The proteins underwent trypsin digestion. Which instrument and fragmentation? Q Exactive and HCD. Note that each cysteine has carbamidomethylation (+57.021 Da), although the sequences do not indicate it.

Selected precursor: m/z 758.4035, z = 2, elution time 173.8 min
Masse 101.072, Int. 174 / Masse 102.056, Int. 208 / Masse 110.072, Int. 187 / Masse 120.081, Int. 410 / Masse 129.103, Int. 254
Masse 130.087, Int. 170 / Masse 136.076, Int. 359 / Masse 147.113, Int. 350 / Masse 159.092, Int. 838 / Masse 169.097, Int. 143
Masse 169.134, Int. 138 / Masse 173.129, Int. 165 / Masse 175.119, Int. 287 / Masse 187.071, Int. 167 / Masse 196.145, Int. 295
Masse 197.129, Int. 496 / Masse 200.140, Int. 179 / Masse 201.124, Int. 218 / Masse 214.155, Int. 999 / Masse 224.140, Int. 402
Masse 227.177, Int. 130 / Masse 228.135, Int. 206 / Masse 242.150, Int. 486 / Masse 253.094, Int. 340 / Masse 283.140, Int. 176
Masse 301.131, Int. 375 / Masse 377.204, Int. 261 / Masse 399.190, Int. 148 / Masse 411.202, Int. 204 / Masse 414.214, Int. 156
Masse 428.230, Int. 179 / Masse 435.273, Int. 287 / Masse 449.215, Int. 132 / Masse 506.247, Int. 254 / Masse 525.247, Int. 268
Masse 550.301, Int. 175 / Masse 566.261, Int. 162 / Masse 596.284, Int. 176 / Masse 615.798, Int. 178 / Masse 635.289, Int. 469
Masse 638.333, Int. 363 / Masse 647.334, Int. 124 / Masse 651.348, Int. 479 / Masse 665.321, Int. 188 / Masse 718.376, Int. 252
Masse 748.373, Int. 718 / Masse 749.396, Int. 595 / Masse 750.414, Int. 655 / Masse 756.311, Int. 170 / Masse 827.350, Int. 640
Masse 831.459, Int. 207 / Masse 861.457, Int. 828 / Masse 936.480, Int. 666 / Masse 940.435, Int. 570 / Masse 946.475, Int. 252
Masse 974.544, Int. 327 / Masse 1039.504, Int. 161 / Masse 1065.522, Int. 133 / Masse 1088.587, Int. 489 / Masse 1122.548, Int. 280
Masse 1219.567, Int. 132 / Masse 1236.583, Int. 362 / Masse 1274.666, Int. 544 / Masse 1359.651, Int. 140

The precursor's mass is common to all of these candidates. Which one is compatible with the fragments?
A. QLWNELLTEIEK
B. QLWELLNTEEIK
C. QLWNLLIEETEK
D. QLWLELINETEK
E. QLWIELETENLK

C, i.e. QLWNLLIEETEK. Ion matches (b and y): 6 for A, 5 for B, 11 for C, 7 for D and 5 for E.

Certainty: secure, 99%
Peak annotations: a2 (214.16), immonium W (159.09), y7 (861.46), y6 (748.37), precursor-H2O 2+ (749.40), y10 (1274.67), y9 (1088.59), b2 (242.15), y5 (635.29), b2-H2O (224.14), internal WN (301.13), b5-NH3 (638.33), y1 (147.11), y8 (974.54), b4-NH3 (525.25), y3 (377.20), y1-H2O (129.10), y4 (506.25), immonium E (102.06), internal NL (228.14), b3-NH3 (411.20), b3 (428.23), internal NL-CO (200.14), a1 (101.07), y1-NH3 (130.09), internal LWN (414.21), internal LL (227.18)